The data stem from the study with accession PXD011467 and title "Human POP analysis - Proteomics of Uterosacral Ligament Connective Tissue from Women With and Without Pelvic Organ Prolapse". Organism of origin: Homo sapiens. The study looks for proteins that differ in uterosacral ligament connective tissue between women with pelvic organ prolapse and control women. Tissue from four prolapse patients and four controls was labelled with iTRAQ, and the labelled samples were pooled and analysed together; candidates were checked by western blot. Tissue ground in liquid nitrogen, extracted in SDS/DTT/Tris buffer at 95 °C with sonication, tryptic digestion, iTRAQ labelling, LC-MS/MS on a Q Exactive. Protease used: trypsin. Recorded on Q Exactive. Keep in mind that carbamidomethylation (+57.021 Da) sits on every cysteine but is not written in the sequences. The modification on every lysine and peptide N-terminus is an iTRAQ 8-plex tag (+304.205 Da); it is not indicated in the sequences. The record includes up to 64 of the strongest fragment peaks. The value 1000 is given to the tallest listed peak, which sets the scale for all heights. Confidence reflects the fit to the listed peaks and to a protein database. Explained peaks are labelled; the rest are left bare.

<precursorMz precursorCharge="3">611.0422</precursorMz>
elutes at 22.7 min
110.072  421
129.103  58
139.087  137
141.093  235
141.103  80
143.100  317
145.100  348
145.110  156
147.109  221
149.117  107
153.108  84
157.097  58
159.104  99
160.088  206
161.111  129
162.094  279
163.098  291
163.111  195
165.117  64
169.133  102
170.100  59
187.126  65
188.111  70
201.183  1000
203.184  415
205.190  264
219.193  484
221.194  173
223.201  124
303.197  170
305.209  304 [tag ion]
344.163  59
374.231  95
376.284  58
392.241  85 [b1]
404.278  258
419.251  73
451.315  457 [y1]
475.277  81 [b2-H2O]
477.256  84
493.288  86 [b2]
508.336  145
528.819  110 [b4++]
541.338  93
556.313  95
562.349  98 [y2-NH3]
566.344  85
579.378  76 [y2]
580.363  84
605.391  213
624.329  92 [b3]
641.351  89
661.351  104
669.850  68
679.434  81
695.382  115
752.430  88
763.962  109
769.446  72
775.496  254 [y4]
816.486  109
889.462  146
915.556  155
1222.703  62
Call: STMKPVQK
Estimated confidence: 0.90
PTMs: only the fixed ones
Elemental formula: C60[13C]21H143N20[15N]3O21S
Bonds covered: 6 of 7
Protein: Endoplasmic reticulum chaperone BiP (HSPA5, P11021)